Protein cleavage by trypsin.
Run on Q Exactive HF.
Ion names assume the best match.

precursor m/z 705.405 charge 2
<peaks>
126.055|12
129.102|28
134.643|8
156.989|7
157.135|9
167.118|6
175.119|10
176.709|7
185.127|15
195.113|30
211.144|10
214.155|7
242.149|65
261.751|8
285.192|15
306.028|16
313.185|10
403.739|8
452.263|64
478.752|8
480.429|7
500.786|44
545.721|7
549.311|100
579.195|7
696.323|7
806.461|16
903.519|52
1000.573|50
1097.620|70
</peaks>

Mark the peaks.
y10++ 549.311
y10 1097.620
b3 242.149
y8++ 452.263
y8 903.519
y9 1000.573
y9++ 500.786
int PP 195.113
y7 806.461
a4 285.192
b2 185.127
b4 313.185
y1 175.119
a2 157.135
y7++ 403.739
a3 214.155
b2-H2O 167.118

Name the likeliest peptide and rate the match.
LAGAPPPPVHAINR [0.99]

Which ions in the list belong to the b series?
b2, b3 and b4.

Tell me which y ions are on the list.
y1, y7, y8, y9 and y10.